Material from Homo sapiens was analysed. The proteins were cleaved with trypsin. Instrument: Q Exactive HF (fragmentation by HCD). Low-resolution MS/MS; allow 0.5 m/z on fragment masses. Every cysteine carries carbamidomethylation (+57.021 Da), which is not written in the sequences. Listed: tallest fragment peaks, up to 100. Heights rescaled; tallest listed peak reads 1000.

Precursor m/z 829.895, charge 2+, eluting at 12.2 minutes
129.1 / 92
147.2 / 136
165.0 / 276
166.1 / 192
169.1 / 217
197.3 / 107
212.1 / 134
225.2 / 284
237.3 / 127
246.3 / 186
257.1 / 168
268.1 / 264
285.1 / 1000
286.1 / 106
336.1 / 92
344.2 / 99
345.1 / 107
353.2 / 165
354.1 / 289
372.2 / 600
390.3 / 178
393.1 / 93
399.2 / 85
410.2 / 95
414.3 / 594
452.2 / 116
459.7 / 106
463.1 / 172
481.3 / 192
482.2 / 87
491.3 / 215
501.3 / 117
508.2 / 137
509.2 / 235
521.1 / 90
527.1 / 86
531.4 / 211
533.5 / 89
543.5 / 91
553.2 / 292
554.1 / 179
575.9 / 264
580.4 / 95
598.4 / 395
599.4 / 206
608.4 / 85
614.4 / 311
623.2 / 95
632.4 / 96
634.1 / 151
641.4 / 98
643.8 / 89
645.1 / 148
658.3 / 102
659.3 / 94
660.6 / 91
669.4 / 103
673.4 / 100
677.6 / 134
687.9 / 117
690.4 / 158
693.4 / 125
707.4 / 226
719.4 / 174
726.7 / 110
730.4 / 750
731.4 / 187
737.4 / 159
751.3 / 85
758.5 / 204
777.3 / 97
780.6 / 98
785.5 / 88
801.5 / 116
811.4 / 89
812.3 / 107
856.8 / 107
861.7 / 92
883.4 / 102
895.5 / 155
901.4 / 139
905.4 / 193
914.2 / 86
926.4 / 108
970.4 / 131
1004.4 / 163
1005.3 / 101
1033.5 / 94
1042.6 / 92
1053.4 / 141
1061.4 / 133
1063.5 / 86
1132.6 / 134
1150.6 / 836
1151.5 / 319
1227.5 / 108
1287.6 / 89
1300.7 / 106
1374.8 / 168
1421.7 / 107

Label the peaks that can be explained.
147.2 (y1 +K) | 246.3 (y2 +V) | 414.3 (y4 +PA) | 501.3 (y5 +S) | 598.4 (y6 +P) | 758.5 (y7 +C) | 895.5 (y8 +H) | 1053.4 (y10 +GT) | 1150.6 (y11 +P) | 575.9 (y11^2) | 1287.6 (y12 +H) | 687.9 (y13^2 +S) | 285.1 (b2 +FH) | 372.2 (b3 +S) | 509.2 (b4 +H) | 901.4 (b8) | 1061.4 (b9 +C) | 129.1 (y1-H2O) | 580.4 (y6-H2O) | 354.1 (b3-H2O) | 491.3 (b4-H2O) | 883.4 (b8-H2O) | 1227.5 (b11-H2O) | 614.4 (b11-H2O^2) | 257.1 (a2) | 344.2 (a3) | 481.3 (a4) | 599.4 (y6 M+1) | 1151.5 (y11 M+1)

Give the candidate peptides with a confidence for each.
FHSHPGTHCPSPAVK 99%

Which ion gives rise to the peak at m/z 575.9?
The peak at m/z 575.9 is y11^2: the last 11 residues (PGTHCPSPAVK), charge 2+.

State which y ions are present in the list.
y1, y2, y4, y5, y6, y7, y8, y10, y11, y12 and y13.

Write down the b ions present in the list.
b2, b3, b4, b8 and b9.